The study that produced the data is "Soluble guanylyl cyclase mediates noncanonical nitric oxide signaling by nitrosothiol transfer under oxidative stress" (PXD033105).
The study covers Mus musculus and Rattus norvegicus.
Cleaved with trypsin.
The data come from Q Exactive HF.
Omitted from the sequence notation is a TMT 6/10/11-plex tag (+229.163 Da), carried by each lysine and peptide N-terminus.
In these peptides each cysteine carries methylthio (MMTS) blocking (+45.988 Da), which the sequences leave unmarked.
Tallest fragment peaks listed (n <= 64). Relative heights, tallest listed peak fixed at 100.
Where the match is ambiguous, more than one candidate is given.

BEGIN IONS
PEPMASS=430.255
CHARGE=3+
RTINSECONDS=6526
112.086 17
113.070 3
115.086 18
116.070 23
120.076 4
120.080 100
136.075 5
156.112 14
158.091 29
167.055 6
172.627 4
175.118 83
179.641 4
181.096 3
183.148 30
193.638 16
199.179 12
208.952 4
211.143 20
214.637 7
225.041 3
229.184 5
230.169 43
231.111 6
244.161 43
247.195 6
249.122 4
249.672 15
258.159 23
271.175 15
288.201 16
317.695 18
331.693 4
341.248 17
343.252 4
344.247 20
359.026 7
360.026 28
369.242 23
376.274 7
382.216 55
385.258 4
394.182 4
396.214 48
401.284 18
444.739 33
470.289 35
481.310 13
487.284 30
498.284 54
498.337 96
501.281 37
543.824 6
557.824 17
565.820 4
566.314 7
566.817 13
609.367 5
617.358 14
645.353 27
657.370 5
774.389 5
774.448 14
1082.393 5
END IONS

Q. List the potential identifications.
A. REFEPLLR [99%]

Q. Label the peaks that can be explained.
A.
y1 175.118
y2 288.201
y3 401.284
y4 498.337
y4++ 249.672
y6 774.448
b1++ 193.638
b2++ 258.159
b3++ 331.693
b4++ 396.214
b5++ 444.739
b6++ 501.281
b7++ 557.824
y1-NH3 158.091
y2-NH3 271.175
y4-NH3 481.310
y5-H2O 609.367
b2-NH3 498.284
b3-NH3 645.353
b4-NH3 774.389
PL-CO internal 183.148
PL internal 211.143
imm R-NH3 112.086
imm F 120.080
whole tag 230.169

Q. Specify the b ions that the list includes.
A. b1, b2, b3, b4, b5, b6 and b7.

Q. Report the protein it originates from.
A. Phosphatidylinositol 3,4,5-trisphosphate 5-phosphatase 2 (Inppl1, Q6P549, Mus musculus), residues 627 to 634; it is shared, with other genes numbering 2.

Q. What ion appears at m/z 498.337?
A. At m/z 498.337: y4, corresponding to the last 4 residues (PLLR), charge 1+.